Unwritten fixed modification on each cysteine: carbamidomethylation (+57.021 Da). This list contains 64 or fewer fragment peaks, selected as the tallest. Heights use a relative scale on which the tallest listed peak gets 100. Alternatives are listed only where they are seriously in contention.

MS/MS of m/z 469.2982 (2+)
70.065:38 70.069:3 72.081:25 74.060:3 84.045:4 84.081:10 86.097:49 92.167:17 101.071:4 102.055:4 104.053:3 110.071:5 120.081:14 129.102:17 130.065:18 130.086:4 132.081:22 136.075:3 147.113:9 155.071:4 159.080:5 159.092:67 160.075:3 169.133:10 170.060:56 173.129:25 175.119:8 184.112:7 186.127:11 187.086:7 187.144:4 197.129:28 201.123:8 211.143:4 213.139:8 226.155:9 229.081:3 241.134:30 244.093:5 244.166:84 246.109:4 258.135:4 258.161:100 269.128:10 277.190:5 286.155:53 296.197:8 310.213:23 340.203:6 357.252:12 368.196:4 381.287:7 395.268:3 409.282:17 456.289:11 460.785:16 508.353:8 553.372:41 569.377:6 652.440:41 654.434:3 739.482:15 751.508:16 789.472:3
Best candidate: WVVPVLPK, secure
Mods: none | Formula: C48H76N10O9 | Theoretical neutral mass: 936.5797 Da | Intensity explained: 65% | Bonds covered: 6 of 7 | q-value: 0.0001 | Neutral mass: 936.582 Da
Peak assignments:
70.065	imm P
72.081	imm V
84.081	imm K-NH3
86.097	imm L/I
129.102	y1-H2O+
130.086	y1-NH3+
147.113	y1+
159.092	imm W
169.133	internal VP-CO
197.129	internal VP
211.143	internal LP
226.155	y2-H2O+
244.166	y2+
258.161	a2+
277.190	y5++
286.155	b2+
296.197	internal VVP
310.213	internal PVL
357.252	y3+
395.268	internal VVPV
409.282	internal VPVL
460.785	precursor-NH3++
553.372	y5+
652.440	y6+
751.508	y7+

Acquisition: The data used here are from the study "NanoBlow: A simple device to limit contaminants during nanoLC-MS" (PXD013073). organism=Mus musculus. Whole mouse brain lysed in SDC, reduced/alkylated, trypsin digested, HLB-SPE cleanup; Easy-nLC 1000 with 7 cm C18-AQ column, 12 or 120 min gradients, Q Exactive positive mode, top-15 DDA HCD. Conditions of this sample: material: brain tryptic digest; dose: 100 ng peptide injected. The protein sample was treated with trypsin for digestion. The fragmentation method was HCD, and the measurements were made on Q Exactive.